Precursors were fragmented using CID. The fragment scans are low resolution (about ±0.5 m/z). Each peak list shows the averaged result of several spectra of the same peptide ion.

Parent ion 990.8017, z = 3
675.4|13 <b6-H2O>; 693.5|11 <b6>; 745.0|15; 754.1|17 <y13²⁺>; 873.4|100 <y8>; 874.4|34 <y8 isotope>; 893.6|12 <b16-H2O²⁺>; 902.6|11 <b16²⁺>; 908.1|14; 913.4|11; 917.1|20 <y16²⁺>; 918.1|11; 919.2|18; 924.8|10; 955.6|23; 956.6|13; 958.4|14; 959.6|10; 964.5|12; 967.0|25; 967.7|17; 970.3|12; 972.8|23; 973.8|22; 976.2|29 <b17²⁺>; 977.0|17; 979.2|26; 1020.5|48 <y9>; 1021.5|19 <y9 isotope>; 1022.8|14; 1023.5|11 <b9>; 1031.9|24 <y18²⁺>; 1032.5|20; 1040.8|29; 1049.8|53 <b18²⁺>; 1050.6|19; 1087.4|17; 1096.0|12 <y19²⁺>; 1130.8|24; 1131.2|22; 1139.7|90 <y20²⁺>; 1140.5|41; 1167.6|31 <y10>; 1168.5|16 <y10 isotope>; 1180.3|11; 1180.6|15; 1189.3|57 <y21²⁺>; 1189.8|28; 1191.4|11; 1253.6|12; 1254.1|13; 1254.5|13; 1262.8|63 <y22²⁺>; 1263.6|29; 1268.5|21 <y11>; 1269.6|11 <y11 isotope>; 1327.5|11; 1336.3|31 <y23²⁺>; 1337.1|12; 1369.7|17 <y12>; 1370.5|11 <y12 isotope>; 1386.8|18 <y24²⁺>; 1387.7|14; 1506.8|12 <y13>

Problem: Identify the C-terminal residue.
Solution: R, that is, arginine.

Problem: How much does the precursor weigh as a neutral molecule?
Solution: That works out to 2969.383 Da: (m/z − 1.00728) × 3.

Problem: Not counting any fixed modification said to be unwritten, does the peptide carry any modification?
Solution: None.

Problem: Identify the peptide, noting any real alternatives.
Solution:
- TPTFFVSQDDNIVHTTFFPANSEAER, 99%